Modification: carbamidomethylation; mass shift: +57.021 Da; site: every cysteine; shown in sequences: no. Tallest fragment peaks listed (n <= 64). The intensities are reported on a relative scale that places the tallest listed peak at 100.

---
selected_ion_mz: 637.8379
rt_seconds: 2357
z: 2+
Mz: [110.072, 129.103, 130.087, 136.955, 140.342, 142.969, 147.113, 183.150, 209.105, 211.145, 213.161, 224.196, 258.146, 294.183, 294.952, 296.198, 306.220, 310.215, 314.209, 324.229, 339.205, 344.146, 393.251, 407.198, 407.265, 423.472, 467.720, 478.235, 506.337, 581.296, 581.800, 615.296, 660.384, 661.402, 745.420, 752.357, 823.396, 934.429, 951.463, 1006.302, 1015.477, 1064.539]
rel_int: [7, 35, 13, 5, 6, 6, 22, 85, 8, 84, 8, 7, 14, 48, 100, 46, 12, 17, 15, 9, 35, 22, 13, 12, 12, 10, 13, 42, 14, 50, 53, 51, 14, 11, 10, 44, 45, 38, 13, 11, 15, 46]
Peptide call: PLLQAHHAMEK
Conf.: firm
Elemental formula: C56H91N17O15S | Monoisotopic mass: 1273.6601 Da | Intensity explained: 54% | From protein: Adiponectin receptor protein 2 (ADIPOR2, Q86V24) | Location: 80-90 | Protein's organism: Homo sapiens | Residues whose order the peaks leave open: P1-L2, M9-E10
Peaks accounted for: {"imm(H)": 110.072, "y1-H2O": 129.103, "y1-NH3": 130.087, "y1": 147.113, "a2": 183.150, "internal AH": 209.105, "b2": 211.145, "y2-H2O": 258.146, "b3-H2O": 306.220, "b3": 324.229, "y3": 407.198, "y8-NH3(2+)": 467.720, "y4": 478.235, "y5": 615.296, "b6": 660.384, "y6": 752.357, "y7": 823.396, "y8-NH3": 934.429, "y8": 951.463, "y9": 1064.539}

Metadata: Organism(s): Homo sapiens. Fragmentation was done with HCD.